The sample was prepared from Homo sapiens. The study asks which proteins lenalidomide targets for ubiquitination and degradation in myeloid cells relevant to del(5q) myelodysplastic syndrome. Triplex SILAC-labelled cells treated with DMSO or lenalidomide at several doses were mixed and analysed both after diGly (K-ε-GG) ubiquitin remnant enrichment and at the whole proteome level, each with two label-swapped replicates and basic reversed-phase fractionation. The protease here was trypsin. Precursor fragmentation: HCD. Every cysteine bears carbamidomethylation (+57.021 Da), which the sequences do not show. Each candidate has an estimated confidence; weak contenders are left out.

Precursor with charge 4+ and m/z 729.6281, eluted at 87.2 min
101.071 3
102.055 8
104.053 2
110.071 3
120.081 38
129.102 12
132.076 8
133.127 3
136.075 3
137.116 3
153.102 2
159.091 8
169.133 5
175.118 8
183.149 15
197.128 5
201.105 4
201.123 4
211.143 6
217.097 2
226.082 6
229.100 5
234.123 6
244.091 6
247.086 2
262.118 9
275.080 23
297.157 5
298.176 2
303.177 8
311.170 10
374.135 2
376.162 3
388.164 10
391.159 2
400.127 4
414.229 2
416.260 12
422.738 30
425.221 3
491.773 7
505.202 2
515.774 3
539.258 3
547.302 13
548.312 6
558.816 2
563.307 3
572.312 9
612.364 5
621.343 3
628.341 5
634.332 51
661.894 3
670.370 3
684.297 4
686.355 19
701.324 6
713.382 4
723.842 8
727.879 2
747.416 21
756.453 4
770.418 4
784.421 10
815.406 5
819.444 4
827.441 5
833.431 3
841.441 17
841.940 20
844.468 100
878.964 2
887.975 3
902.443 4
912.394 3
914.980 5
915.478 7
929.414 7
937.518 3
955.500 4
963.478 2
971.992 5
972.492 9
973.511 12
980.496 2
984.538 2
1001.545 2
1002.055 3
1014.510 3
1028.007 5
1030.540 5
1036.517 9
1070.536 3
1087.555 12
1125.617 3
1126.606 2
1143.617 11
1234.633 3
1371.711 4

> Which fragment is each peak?
- 175.118: y1+
- 303.177: y2+
- 416.260: y3+
- 547.302: y4+
- 634.332: y5+
- 747.416: y6+
- 844.468: y7+
- 422.738: y7++
- 973.511: y8+
- 1087.555: y9+
- 275.080: b2+
- 388.164: b3+
- 815.406: b7+
- 902.443: b8+
- 1030.540: b9+
- 515.774: b9++
- 1143.617: b10+
- 572.312: b10++
- 414.229: b11+++
- 1371.711: b12+
- 686.355: b12++
- 784.421: b14++
- 841.441: b15++
- 914.980: b16++
- 971.992: b17++
- 1036.517: b18++
- 827.441: y7-NH3+
- 955.500: y8-H2O+
- 1070.536: y9-NH3+
- 563.307: b10-H2O++
- 963.478: b17-NH3++
- 1028.007: b18-NH3++
- 247.086: a2+
- 169.133: int(PV-CO)
- 183.149: int(IP-CO)
- 197.128: int(PV)
- 201.105: int(PM-CO)
- 201.123: int(LS)
- 211.143: int(IP)
- 226.082: int(NE-H2O)
- 229.100: int(PM)
- 234.123: int(NF-CO)
- 244.091: int(NE)
- 262.118: int(NF)
- 298.176: int(PLS)
- 311.170: int(PVN)
- 376.162: int(NFN)
- 391.159: int(FNE)
- 425.221: int(PMPV)
- 505.202: int(NFNE)
- 701.324: int(PVNFNE)
- 101.071: Imm-Q
- 102.055: Imm-E
- 104.053: Imm-M
- 120.081: Imm-F
- 841.940: b15++ isotope
- 915.478: b16++ isotope
- 972.492: b17++ isotope

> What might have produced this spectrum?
{"NCIGKELSKIPMPVNFNEPLSMLQR": "confident"}

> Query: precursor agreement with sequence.
Calculation gives m/z 729.6290, hence an error of -1.2 ppm.

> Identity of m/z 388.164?
That peak, m/z 388.164, is b3+: the first 3 residues (NCI), charge 1+.

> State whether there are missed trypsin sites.
Missed sites: 2, after K5 and K9.

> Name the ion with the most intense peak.
For m/z 844.468, the assignment is y7+: the last 7 residues (PLSMLQR), charge 1+.